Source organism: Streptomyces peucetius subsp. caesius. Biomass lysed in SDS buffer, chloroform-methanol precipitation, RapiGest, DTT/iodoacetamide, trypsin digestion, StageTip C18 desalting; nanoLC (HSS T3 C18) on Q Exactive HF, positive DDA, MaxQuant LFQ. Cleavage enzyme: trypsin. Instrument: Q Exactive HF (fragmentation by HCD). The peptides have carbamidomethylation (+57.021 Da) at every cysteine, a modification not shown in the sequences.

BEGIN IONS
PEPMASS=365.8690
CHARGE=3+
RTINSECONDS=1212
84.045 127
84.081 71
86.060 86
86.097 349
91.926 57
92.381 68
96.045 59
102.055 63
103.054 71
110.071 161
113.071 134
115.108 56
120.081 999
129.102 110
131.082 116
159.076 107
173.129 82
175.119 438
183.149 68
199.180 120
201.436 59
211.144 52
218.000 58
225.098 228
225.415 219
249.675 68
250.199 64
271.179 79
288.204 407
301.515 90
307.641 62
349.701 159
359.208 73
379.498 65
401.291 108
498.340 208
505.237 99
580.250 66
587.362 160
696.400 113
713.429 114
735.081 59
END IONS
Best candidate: GTSHSQPIIR 99%
Modifications: none | Formula: C46H78N16O15 | Monoisotopic mass: 1094.5833 Da | Precursor error: +1.7 ppm | Share of listed intensity explained: 41% | Bonds covered: 6 of 9 | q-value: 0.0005 | Taxon: Streptomyces peucetius | Measured neutral mass: 1094.585 Da
Peaks accounted for: imm Q-17 84.045, imm L/I 86.097, imm H 110.071, a2 131.082, b2 159.076, y1 175.119, y4^2 249.675, y2-17 271.179, y2 288.204, y3 401.291, y4 498.340, b6-18 580.250, y6-17 696.400, y6 713.429